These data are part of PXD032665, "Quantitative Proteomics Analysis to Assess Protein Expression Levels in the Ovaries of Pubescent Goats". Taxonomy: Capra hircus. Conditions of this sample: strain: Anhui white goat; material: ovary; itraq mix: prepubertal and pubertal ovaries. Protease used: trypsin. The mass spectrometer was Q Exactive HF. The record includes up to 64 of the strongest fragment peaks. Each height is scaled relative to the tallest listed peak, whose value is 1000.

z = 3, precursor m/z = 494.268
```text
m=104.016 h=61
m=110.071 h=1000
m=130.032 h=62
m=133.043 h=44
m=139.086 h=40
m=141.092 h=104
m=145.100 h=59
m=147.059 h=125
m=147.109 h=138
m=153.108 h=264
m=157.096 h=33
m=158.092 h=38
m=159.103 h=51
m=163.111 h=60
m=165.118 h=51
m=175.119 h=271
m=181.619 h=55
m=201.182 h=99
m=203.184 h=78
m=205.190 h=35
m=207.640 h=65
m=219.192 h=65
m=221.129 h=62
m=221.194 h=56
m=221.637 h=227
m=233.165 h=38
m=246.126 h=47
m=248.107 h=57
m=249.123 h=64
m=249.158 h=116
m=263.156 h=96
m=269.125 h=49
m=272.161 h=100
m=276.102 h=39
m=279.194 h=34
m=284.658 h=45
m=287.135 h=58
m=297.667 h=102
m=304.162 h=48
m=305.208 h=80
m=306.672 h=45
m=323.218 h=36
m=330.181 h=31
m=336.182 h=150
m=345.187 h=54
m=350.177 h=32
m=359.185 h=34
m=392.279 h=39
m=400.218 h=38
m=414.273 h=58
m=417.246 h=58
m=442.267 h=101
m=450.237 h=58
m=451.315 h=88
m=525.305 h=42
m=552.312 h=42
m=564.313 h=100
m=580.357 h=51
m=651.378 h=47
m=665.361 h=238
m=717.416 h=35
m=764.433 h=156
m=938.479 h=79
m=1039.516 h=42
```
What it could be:
1) [iTRAQ8plex]-HTC[Propionamide]VTFIER (prob. 80%)
2) [iTRAQ8plex]-HTC[Propionamide]VTFLER (prob. 10%)
Measured neutral mass: 1479.782 Da
Peak annotations for the leading candidate: imm. H = 110.071, y1+ = 175.119, y5+ = 665.361, b1++ = 221.637, y6+ = 764.433, b1+ = 442.267, y4+ = 564.313, b2++ = 272.161, b2-H2O++ = 263.156, y7+ = 938.479, int(TF) = 249.123, int(TF-CO) = 221.129, a1+ = 414.273, y3+ = 417.246, b5-H2O++ = 450.237, y2-NH3+ = 287.135, int(TC[Propionamide]-CO) = 248.107, y2+ = 304.162, b2-H2O+ = 525.305, y8+ = 1039.516, int(TC[Propionamide]) = 276.102, y1-NH3+ = 158.092, y3-NH3+ = 400.218, b3++ = 359.185, b3-H2O++ = 350.177